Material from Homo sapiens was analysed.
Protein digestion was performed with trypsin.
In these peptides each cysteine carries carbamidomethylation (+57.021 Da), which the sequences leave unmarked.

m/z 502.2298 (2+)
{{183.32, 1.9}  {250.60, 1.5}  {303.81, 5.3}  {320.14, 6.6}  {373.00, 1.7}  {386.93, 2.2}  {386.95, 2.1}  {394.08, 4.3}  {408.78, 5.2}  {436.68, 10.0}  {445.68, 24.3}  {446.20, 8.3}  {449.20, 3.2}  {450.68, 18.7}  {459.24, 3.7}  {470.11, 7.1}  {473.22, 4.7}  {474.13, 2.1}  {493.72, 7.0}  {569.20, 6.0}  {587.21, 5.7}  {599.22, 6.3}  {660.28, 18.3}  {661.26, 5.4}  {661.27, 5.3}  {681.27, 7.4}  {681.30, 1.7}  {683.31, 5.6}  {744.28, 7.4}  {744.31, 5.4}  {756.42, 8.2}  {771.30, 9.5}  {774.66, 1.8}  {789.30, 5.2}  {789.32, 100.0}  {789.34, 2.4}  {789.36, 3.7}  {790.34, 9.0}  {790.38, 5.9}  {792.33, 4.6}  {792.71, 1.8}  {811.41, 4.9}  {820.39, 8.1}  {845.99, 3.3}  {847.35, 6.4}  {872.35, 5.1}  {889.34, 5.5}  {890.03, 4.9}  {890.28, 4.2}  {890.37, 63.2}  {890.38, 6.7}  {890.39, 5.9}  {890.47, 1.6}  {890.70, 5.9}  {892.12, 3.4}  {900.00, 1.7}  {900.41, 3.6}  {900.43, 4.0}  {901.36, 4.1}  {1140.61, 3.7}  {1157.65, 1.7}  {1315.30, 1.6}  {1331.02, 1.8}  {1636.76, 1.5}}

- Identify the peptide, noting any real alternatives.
    ITEY(+79.97)LER | confident, 98%

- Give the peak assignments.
  y6-H2O++ = 436.68, y6++ = 445.68, int. TEY(+79.97) = 474.13, precursor-NH3++ = 493.72, b4-H2O = 569.20, b4 = 587.21, y4 = 660.28, y5-H2O = 771.30, y5 = 789.32, y6-H2O = 872.35, y6 = 890.37